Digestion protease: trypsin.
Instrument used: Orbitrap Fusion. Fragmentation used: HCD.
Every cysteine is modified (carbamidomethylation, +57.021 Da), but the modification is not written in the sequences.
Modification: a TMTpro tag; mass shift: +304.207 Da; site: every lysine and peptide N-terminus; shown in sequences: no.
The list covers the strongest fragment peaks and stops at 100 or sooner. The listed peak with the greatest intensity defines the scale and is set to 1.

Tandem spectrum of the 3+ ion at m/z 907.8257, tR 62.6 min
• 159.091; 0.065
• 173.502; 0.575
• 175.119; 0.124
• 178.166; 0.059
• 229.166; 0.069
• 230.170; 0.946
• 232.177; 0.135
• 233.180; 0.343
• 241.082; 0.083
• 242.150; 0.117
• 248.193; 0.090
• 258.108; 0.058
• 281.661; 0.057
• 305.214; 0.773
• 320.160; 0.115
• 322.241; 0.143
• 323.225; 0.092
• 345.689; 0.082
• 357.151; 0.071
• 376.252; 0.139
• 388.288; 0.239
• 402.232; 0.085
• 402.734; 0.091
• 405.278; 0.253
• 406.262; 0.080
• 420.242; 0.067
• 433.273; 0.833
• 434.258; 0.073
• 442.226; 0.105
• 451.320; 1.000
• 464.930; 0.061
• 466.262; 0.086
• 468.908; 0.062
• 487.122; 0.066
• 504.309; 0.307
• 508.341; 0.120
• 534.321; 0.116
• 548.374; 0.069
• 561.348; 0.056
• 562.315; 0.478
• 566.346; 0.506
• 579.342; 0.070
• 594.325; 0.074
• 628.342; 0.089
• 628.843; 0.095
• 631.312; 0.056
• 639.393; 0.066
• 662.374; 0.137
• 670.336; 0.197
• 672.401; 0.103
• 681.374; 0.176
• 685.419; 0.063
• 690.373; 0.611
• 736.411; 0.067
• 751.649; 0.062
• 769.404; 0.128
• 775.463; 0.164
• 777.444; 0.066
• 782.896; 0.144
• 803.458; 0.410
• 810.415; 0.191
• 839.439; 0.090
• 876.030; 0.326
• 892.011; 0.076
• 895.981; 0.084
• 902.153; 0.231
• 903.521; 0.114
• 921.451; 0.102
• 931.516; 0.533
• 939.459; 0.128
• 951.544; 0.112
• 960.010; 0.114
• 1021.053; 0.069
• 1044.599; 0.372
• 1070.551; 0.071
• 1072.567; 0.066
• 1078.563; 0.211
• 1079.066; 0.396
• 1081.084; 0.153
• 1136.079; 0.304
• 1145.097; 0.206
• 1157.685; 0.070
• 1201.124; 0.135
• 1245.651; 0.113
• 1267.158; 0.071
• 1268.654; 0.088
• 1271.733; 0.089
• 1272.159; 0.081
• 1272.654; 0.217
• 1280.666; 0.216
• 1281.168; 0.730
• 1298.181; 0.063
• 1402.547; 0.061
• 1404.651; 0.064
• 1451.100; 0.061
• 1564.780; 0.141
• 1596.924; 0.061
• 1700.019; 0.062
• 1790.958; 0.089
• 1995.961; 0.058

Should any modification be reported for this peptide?
No reportable modification.

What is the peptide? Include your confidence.
QEQLQLINNQLREEDDK, probability 99%

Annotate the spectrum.
451.320,y1
566.346,y2
681.374,y3
810.415,y4
939.459,y5
1564.780,y10
782.896,y10++
839.439,y11++
1790.958,y12
895.981,y12++
960.010,y13++
1145.097,y16++
433.273,b1
562.315,b2
690.373,b3
803.458,b4
931.516,b5
1044.599,b6
1157.685,b7
1271.733,b8
892.011,b12++
1021.053,b14++
1078.563,b15++
1136.079,b16++
921.451,y5-H2O
405.278,a1
534.321,a2
662.374,a3
775.463,a4
903.521,a5
902.153,prec-NH3+++
242.150,QL internal
258.108,EQ internal
357.151,NNQ internal
305.214,tag ion
1079.066,b15++ 13C

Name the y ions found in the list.
y1, y2, y3, y4, y5, y10, y11, y12, y13 and y16.

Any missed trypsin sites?
Total missed: 1 (after R12).

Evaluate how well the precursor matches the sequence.
We calculate m/z 907.8269, so the error is -1.4 ppm.

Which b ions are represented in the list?
b1, b2, b3, b4, b5, b6, b7, b8, b12, b14, b15 and b16.